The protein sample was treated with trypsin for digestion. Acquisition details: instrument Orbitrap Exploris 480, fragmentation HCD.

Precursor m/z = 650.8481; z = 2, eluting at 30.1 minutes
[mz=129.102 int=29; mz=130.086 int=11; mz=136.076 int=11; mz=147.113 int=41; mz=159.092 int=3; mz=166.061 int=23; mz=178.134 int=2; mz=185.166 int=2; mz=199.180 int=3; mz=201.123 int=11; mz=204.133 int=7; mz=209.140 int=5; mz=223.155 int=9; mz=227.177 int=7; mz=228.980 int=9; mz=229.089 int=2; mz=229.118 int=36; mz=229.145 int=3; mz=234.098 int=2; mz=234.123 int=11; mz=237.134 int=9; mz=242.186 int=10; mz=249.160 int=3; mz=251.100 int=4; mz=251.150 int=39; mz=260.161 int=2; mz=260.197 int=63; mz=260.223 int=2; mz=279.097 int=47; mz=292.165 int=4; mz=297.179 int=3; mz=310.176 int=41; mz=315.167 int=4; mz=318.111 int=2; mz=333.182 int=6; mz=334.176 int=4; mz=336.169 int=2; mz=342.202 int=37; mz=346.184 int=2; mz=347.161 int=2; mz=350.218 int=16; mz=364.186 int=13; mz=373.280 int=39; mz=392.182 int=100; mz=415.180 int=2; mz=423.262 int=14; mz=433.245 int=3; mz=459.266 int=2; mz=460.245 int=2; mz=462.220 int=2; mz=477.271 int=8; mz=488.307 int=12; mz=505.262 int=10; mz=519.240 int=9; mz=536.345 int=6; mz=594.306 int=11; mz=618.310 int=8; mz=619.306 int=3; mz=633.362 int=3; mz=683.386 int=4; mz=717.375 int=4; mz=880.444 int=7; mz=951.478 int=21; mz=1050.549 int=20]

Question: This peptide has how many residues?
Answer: Its length is 12 residues.

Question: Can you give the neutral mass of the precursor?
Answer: 1299.682 Da, where the mass equals 2 times (m/z − 1.00728).

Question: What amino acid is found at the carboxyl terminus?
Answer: Lysine, symbol K.

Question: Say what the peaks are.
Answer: y(1)+ 147.113 | y(2)+ 204.133 | y(4)+ 462.220 | y(5)+ 519.240 | y(6)+ 618.310 | y(7)+ 717.375 | y(8)+ 880.444 | y(9)+ 951.478 | y(10)+ 1050.549 | y(11)++ 594.306 | b(2)+ 251.150 | b(3)+ 350.218 | b(6)+ 683.386 | b(6)++ 342.202 | y(1)-H2O+ 129.102 | y(1)-NH3+ 130.086 | y(3)-H2O+ 315.167 | a(2)+ 223.155 | int(VAY) 334.176 | int(VGEE) 415.180 | int(VAYV) 433.245 | immonium Y 136.076

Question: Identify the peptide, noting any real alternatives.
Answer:
#1 IHVAYVVGEEGK (99%)

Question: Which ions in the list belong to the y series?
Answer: y1, y2, y4, y5, y6, y7, y8, y9, y10 and y11.

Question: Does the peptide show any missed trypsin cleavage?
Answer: None present.